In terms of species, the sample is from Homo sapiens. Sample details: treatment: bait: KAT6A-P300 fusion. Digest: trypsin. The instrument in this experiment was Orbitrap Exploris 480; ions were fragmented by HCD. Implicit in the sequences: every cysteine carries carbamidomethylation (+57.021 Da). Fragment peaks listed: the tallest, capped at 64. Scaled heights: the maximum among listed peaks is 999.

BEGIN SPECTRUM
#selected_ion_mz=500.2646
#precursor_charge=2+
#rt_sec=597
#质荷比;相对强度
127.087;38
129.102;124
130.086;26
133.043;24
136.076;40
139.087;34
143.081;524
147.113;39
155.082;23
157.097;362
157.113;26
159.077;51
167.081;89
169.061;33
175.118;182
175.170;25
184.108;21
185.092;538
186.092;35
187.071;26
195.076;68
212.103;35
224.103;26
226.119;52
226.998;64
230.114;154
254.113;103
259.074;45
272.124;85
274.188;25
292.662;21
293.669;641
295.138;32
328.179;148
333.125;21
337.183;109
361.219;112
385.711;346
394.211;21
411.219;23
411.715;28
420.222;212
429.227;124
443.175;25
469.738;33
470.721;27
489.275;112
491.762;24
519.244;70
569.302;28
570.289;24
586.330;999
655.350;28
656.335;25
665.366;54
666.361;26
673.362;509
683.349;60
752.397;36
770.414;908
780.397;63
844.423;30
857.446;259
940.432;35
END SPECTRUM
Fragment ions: 175.118 -> y1, 274.188 -> y2, 361.219 -> y3, 489.275 -> y4, 586.330 -> y5, 293.669 -> y5^2, 673.362 -> y6, 337.183 -> y6^2, 770.414 -> y7, 385.711 -> y7^2, 857.446 -> y8, 429.227 -> y8^2, 143.081 -> b2, 230.114 -> b3, 569.302 -> y5-17, 655.350 -> y6-18, 656.335 -> y6-17, 328.179 -> y6-18^2, 752.397 -> y7-18, 420.222 -> y8-18^2, 212.103 -> b3-18, 157.097 -> int SP-28, 159.077 -> int AS, 167.081 -> int SP-18, 185.092 -> int SP, 226.119 -> int PQ, 254.113 -> int SPS-18, 272.124 -> int SPS
Sequence: AASPSPQSVR (prob. 99%)
Formula: C41H70N14O15
Mass error: +0.1 ppm
Matched intensity: 84%
Cleavages seen: 8 of 9
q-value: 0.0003
Protein match: Serine/arginine repetitive matrix protein 1 (SRRM1, Q8IYB3)
Protein positions: 736-745
Precursor neutral mass: 998.515 Da
Order not shown by the fragments: none